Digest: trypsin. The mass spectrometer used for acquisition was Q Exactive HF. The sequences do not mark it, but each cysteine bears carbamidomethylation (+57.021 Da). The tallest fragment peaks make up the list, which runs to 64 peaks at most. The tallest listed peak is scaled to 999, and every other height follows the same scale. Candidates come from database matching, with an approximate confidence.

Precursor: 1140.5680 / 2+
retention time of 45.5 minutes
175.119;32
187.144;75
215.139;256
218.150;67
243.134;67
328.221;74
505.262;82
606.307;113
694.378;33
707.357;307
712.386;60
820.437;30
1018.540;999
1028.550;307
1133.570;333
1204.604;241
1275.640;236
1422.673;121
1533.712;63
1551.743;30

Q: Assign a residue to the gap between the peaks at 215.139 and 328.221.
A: The step is 113.082; leucine or isoleucine (L/I) has residue mass 113.084 and matches it.

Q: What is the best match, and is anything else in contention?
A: TLLETTAQM(ox)AADPTLTTSAQ(deam)AK
Match probability: 0.95
Other possibilities: -

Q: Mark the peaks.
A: [(1018.540, "y10"), (1133.570, "y11"), (707.357, "y7"), (215.139, "b2"), (1204.604, "y12"), (1275.640, "y13"), (1422.673, "y14"), (606.307, "y6"), (505.262, "y5"), (187.144, "a2"), (328.221, "b3"), (243.134, "int. LE"), (218.150, "y2"), (1533.712, "y15-NH3"), (712.386, "b7-H2O"), (820.437, "y8")]

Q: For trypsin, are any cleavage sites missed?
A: No, none.

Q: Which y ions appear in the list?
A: y2, y5, y6, y7, y8, y10, y11, y12, y13 and y14.

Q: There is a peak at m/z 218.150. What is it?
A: m/z 218.150, ion y2, the last 2 residues (AK), charge 1+.

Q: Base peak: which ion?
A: m/z: 1018.540 | Ion: y10 | Description: the last 10 residues (PTLTTSAQAK), charge 1+